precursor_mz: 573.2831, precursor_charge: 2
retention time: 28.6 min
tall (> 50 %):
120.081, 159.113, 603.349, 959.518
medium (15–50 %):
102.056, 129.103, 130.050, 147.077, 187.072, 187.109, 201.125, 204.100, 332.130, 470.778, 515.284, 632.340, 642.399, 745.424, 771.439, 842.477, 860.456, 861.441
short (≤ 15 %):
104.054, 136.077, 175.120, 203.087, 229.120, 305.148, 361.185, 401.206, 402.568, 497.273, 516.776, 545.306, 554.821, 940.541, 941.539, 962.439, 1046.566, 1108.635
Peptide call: MAELGEPLTGQ
Reliability: 99%
Also possible: -
PTMs: none; Chemical formula: C48H80N12O18S; Calculated mass: 1144.5434 Da; Cleavages seen: 6 of 10; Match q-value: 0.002; Source protein: protein acetyllysine N-acetyltransferase (SAMN02745219_02950, A0A1M6KR03); Measured neutral mass: 1144.552 Da
Fragment matches: immonium E = 102.056, immonium M = 104.054, y1-NH3+ = 130.050, y1+ = 147.077, y2-NH3+ = 187.072, b2+ = 203.087, y2+ = 204.100, y3+ = 305.148, b3+ = 332.130, y4-NH3+ = 401.206, y5-H2O+ = 497.273, y5+ = 515.284

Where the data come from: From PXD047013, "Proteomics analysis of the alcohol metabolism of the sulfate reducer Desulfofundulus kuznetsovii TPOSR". Sample from Desulfofundulus sp. TPOSR. Sample conditions: strain: TPOSR (DSM 110707); genome: GCF_011393055.1; material: cells; treatment: methanol (20 mM) as electron donor; time: mid-exponential phase. Digest: trypsin. For these measurements the instrument was Orbitrap Exploris 480 and fragmentation was done by HCD.